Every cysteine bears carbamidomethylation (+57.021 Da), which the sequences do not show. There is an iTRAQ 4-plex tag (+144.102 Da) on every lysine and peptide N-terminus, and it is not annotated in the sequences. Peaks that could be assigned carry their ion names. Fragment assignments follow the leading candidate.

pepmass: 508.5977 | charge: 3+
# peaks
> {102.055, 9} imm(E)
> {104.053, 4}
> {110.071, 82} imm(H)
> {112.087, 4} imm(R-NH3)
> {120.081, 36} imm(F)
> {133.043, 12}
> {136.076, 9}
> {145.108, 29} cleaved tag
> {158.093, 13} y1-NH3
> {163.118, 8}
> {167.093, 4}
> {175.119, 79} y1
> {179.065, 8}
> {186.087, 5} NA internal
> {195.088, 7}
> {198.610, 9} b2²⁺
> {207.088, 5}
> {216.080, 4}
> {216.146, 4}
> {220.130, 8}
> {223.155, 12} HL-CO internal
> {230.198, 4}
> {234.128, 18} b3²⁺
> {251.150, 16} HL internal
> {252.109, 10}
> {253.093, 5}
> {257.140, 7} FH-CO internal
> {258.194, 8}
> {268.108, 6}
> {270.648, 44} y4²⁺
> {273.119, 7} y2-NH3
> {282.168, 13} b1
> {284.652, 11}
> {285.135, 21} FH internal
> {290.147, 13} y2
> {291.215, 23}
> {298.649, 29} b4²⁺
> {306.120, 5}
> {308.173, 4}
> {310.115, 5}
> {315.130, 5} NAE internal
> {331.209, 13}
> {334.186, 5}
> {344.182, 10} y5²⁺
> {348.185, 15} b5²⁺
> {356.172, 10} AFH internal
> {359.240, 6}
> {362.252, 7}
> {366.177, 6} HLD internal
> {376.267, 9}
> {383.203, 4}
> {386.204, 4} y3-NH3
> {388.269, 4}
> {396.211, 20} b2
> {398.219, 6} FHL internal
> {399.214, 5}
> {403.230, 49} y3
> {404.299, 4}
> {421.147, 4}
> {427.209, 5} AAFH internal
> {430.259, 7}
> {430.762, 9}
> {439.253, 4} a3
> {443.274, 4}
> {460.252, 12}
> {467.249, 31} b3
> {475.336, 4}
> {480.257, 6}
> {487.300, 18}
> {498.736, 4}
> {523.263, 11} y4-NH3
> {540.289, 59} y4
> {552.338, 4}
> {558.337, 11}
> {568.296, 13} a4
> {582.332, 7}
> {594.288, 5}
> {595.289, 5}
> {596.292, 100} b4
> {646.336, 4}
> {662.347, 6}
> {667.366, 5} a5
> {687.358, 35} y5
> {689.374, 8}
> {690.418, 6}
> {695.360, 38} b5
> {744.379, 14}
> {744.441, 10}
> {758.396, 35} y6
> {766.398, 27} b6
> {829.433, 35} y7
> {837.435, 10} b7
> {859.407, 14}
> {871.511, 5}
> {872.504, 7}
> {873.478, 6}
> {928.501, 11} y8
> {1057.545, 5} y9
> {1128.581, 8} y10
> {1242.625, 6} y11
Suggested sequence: HNAEVAAFHLDR
Match probability: 0.99
Mods: only the fixed ones; Formula: C64[13C]3H102N21[15N]O19; Calculated monoisotopic mass: 1522.7763 Da; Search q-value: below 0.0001; Measured neutral mass: 1522.771 Da; Residues the ladder does not order: none

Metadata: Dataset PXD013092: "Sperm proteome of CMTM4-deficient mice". Organism(s): Mus musculus. Sample details: material: sperm; itraq mix: Cmtm4 knockout and wild type. Digestion protease: trypsin. The spectra were recorded on Q Exactive.